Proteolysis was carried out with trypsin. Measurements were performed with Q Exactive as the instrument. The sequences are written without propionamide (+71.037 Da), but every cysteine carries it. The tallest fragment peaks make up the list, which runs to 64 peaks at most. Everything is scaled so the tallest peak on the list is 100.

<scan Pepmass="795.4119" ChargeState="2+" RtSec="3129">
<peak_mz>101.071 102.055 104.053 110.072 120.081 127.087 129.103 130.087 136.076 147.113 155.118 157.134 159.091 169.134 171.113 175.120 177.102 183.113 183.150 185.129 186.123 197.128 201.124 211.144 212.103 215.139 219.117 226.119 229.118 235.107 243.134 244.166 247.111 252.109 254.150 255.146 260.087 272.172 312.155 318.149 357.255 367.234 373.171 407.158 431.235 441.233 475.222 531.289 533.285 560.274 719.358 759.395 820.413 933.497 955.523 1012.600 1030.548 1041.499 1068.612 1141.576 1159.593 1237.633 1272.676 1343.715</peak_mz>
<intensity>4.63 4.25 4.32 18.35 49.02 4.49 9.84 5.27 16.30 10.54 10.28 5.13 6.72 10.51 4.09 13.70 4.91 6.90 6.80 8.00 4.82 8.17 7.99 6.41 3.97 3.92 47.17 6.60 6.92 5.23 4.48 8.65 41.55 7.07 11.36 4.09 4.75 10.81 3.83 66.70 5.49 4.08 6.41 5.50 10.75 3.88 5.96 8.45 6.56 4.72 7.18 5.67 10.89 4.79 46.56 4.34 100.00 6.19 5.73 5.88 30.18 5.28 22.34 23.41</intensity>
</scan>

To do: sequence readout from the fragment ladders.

The neutral mass of the precursor (m/z 795.4119, 2+) is 1588.809 Da.

y series, reading in from the C-terminus, initial value water plus a proton (19.018):
y1 175.120: +156.102 = R
y2 272.172: +97.052 = P
y4 533.285: +261.113 = a gap that fits F + N (order open)
y5 719.358: +186.073 = W
y6 820.413: +101.055 = T
y7 933.497: +113.084 = L/I
y8 1030.548: +97.051 = P
y9 1159.593: +129.045 = E
y10 1272.676: +113.083 = L/I
y11 1343.715: +71.039 = A
The last y ion falls 246.10 short of MH+, which corresponds to a gap that fits M(+15.99) + V (order open)

From the N-terminus, the b series, with one proton (1.007) as its origin:
b2 247.111: +246.104 = a gap that fits M(+15.99) + V (order open)
b3 318.149: +71.038 = A
b4 431.235: +113.086 = L/I
b5 560.274: +129.039 = E

Reading, N- to C-terminus: [246.104]ALEPLTW[261.113]PR (unresolved stretches are given as masses). Mass does not tell L from I, so L stands for either.

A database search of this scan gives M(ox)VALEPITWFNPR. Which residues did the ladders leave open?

M(ox)V accounts for the 246.104 gap (calc. 246.104).
FN accounts for the 261.113 gap (calc. 261.111).
Whole peptide: calculated 1588.807 Da, measured 1588.809.

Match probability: 0.99
Interpreted peaks: 102.06 is immonium E, 104.05 is immonium M, 120.08 is immonium F, 157.13 is int. AL-CO, 159.09 is immonium W, 171.11 is int. VA, 175.12 is y1, 183.11 is b2-CH4SO, 183.15 is int. PI-CO, 185.13 is int. AL, 197.13 is int. IT-H2O, 211.14 is int. PI, 212.10 is int. NP, 215.14 is int. IT, 219.12 is a2, 243.13 is int. LE, 247.11 is b2, 254.15 is b3-CH4SO, 255.15 is y2-NH3, 272.17 is y2, 318.15 is b3, 367.23 is b4-CH4SO, 431.24 is b4, 441.23 is int. EPIT, 533.29 is y4, 560.27 is b5, 719.36 is y5, 820.41 is y6, 933.50 is y7, 1030.55 is y8, 1141.58 is y9-H2O, 1159.59 is y9, 1272.68 is y10, 1343.72 is y11
Probably co-isolated: FSGDLLPVLDNLER, 2+, precursor 794.43. Ions: 235.11 is b2, 407.16 is b4, 531.29 is y4, 955.52 is y8, 1068.61 is y9